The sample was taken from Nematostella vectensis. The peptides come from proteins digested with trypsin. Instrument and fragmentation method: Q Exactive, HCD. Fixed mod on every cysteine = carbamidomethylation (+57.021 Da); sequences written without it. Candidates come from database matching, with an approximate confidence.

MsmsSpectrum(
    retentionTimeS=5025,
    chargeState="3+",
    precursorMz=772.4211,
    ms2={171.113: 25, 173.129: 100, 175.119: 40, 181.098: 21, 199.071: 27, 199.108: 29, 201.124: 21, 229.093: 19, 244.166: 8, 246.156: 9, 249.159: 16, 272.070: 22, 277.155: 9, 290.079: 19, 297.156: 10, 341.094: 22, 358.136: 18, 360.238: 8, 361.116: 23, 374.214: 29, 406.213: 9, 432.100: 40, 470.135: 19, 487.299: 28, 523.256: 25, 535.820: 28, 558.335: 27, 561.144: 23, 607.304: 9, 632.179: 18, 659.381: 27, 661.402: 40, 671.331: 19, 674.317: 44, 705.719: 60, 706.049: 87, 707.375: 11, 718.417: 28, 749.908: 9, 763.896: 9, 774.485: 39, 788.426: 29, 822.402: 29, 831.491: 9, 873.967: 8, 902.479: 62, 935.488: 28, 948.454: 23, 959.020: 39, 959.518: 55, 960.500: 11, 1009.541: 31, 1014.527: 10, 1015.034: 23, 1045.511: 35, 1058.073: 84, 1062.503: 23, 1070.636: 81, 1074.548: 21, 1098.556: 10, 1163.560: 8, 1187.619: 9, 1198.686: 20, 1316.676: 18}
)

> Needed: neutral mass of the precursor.
Take the m/z, subtract 1.00728, multiply what remains by 3, and you get 2314.241 Da.

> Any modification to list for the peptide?
No modification to report.

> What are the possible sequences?
1. SLPTLGFTHYQPAQLTTVGKR | 0.99

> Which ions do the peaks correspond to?
- 175.119: y1+
- 360.238: y3+
- 661.402: y6+
- 774.485: y7+
- 487.299: y9++
- 1070.636: y10+
- 535.820: y10++
- 1198.686: y11+
- 749.908: y13++
- 873.967: y15++
- 902.479: y16++
- 959.020: y17++
- 1009.541: y18++
- 1058.073: y19++
- 705.719: y19+++
- 201.124: b2+
- 173.129: a2+
- 297.156: int(QPA)
- 706.049: y19+++ isotope
- 959.518: y17++ isotope